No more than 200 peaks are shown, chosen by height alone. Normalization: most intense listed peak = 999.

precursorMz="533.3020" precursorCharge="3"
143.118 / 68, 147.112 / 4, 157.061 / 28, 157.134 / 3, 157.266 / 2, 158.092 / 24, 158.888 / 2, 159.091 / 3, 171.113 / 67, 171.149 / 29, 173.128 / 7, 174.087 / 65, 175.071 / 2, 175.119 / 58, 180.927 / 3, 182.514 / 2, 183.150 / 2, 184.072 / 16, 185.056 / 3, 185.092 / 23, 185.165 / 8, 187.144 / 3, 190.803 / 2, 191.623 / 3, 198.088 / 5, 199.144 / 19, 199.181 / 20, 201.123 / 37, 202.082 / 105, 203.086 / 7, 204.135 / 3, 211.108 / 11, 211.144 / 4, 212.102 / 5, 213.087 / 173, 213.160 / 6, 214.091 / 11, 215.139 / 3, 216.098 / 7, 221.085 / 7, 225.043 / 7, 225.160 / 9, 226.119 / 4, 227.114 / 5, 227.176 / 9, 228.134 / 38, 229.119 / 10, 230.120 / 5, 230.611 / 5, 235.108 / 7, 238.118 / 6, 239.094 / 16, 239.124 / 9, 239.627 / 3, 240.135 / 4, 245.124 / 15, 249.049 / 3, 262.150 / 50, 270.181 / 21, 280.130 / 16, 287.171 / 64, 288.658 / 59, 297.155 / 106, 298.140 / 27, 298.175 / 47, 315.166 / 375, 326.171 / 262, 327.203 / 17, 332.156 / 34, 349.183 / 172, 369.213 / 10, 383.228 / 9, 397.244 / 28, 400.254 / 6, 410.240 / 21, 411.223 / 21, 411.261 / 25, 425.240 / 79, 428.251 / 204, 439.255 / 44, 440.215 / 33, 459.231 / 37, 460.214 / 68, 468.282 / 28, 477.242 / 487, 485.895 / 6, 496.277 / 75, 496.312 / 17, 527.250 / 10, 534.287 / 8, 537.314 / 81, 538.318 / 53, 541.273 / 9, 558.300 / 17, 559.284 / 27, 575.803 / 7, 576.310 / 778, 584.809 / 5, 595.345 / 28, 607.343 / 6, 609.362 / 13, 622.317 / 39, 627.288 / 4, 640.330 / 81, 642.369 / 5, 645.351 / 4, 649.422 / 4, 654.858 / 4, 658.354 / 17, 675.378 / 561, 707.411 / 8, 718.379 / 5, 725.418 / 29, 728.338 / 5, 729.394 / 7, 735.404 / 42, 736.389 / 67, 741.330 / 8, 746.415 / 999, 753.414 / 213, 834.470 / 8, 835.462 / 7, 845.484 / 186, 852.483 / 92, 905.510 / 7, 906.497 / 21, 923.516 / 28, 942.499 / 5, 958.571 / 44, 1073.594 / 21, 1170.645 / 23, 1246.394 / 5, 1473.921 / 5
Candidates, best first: {"NSLLPDIVAVVQSSR": "99%"}
Mods: none
Formula: C69H120N20O23
Share of listed intensity explained: 92%
Cleavages seen: 13 of 14
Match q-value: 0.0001
Organism: Mus musculus
Ion assignments: 143.12 int(VA-CO), 157.06 int(SS-H2O), 158.09 y1-NH3, 171.11 int(VA), 171.15 int(VV-CO), 173.13 int(SL-CO), 174.09 a2, 175.07 int(SS), 175.12 y1, 183.15 int(LP-CO), 184.07 b2-H2O, 185.06 b2-NH3, 185.09 int(PD-CO), 185.17 int(IV-CO), 198.09 int(QS-H2O), 199.14 int(VV), 199.18 int(LL-CO), 201.12 int(SL), 202.08 b2, 203.09 b2 isotope, 211.14 int(LP), 213.09 int(PD), 213.16 int(IV), 214.09 int(PD) isotope, 216.10 int(QS), 227.18 int(LL), 228.13 int(VQ), 229.12 int(DI), 230.61 y4-NH3++, 239.12 y4++, 239.63 y4++ isotope, 245.12 y2-NH3, 262.15 y2, 270.18 int(VAV), 287.17 a3, 288.66 y5++, 297.16 b3-H2O, 298.14 b3-NH3, 315.17 b3, 326.17 int(LPD), 327.20 int(VVQ), 332.16 y3-NH3, 349.18 y3, 400.25 a4, 410.24 b4-H2O, 411.22 b4-NH3, 411.26 int(SLLP), 425.24 int(PDIV), 428.25 b4, 439.26 int(LLPD), 459.23 y4-H2O, 460.21 y4-NH3, 477.24 y4, 496.28 int(PDIVA), 558.30 y5-H2O, 559.28 y5-NH3, 576.31 y5, 595.35 int(PDIVAV), 622.32 b6-H2O, 640.33 b6, 642.37 y12++, 658.35 y6-NH3, 675.38 y6, 725.42 a7, 729.39 y7-NH3, 735.40 b7-H2O, 736.39 b7-NH3, 746.42 y7, 753.41 b7, 834.47 b8-H2O, 835.46 b8-NH3, 845.48 y8, 852.48 b8, 905.51 b9-H2O, 906.50 b9-NH3, 923.52 b9, 958.57 y9, 1073.59 y10, 1170.65 y11

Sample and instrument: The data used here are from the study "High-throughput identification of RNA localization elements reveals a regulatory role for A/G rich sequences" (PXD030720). Sampled organism(s): Mus musculus. Sample details: material: RNA pull-down eluate from differentiated neuronal cell lysate; extract: desthiobiotinylated RNA affinity purification. Digest: trypsin. Instrument for these spectra: Q Exactive HF. Multiply charged fragments may be listed at their singly charged m/z, since the data were charge-deconvoluted.